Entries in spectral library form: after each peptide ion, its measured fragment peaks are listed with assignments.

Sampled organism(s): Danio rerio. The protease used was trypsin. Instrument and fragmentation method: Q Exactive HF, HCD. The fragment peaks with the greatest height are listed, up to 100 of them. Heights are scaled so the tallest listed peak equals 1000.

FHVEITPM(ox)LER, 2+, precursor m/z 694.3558
- 166.061 | 131
- 233.165 | 49
- 257.140 | 119 <a(2)>
- 268.109 | 209
- 285.135 | 1000 <b(2)>
- 303.981 | 254
- 384.203 | 359 <b(3)>
- 513.243 | 123 <b(4)>
- 620.824 | 191 <y(10) 2+>
- 626.329 | 85 <b(5)>
- 661.334 | 112 <y(5)>
- 662.359 | 70 <prec-CH4SO 2+>
- 685.852 | 72
- 691.274 | 82
- 698.384 | 59 <y(6)-CH4SO>
- 762.391 | 92 <y(6)>
- 875.465 | 95 <y(7)>
- 940.505 | 232 <y(8)-CH4SO>
- 1004.506 | 314 <y(8)>
- 1039.576 | 414 <y(9)-CH4SO>
- 1103.572 | 421 <y(9)>
Reliability: very strong

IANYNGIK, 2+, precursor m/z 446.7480
- 140.812 | 17
- 141.066 | 24
- 147.113 | 67 <y(1)>
- 149.024 | 307
- 149.045 | 211
- 150.046 | 41
- 151.042 | 30
- 157.134 | 135 <a(2)>
- 159.076 | 28
- 159.091 | 21
- 167.034 | 52
- 167.056 | 147
- 168.057 | 38
- 169.052 | 22
- 170.060 | 35
- 173.128 | 57
- 175.119 | 44
- 185.129 | 78 <b(2)>
- 187.071 | 24
- 187.108 | 39
- 191.118 | 21
- 201.088 | 20
- 201.124 | 28
- 203.102 | 60
- 216.760 | 48
- 216.786 | 156
- 219.115 | 18
- 223.064 | 69
- 225.043 | 53
- 231.097 | 40
- 233.165 | 71
- 235.015 | 45
- 240.098 | 21
- 246.134 | 206
- 248.162 | 20
- 250.121 | 18
- 255.152 | 17
- 258.107 | 22
- 260.196 | 28 <y(2)>
- 261.160 | 27
- 272.176 | 34
- 278.116 | 33
- 301.348 | 17
- 303.997 | 57
- 317.219 | 37 <y(3)>
- 335.140 | 27
- 341.019 | 128
- 342.019 | 248
- 343.017 | 171
- 343.995 | 28
- 356.070 | 21
- 359.029 | 488
- 360.029 | 1000
- 361.026 | 688
- 429.088 | 39
- 430.090 | 73
- 431.267 | 31
- 449.175 | 29
- 503.735 | 21
- 517.242 | 28
- 538.254 | 21
- 538.755 | 76
- 560.318 | 22
- 575.269 | 21
- 592.297 | 23
- 594.318 | 67
- 612.287 | 23
- 628.345 | 23
- 663.348 | 44
- 689.359 | 32
- 690.359 | 45
- 691.347 | 30 <y(6)-NH3>
- 692.339 | 52
- 705.377 | 24
- 708.368 | 243 <y(6)>
- 762.384 | 41 <y(7)-NH3>
- 778.384 | 44
- 779.405 | 307 <y(7)>
- 818.397 | 32
- 819.401 | 38
- 890.430 | 35
Reliability: very strong